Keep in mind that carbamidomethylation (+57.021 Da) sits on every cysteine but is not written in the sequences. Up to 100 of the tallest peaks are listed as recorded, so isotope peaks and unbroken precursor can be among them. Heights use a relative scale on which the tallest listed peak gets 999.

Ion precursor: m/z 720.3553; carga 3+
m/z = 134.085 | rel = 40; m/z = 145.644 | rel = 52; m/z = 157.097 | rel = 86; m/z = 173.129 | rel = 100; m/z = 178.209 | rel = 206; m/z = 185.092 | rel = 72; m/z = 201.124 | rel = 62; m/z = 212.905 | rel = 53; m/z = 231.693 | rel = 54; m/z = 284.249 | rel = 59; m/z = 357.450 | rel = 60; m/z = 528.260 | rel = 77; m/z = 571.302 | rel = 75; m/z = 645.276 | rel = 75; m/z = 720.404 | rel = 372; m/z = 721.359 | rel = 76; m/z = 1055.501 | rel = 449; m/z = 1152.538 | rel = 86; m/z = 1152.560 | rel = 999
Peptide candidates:
  FEELLEFVPHM(+15.99)YSFLNK - about even
Matched peaks: 1055.501 [y8] | 528.260 [y8++] | 1152.560 [y9]

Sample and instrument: Organisms in this study: Spodoptera frugiperda and Trichoplusia ni. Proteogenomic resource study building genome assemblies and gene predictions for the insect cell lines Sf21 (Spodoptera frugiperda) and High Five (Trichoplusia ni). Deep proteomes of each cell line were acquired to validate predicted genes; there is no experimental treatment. Sample conditions: strain: High Five; material: cells; extract: tryptic peptides, high pH reversed-phase prefractionated; method: MaxQuant Andromeda peak list, HCD FTMS. Digested with trypsin. The software merged each recognised isotope cluster into one peak at charge 1.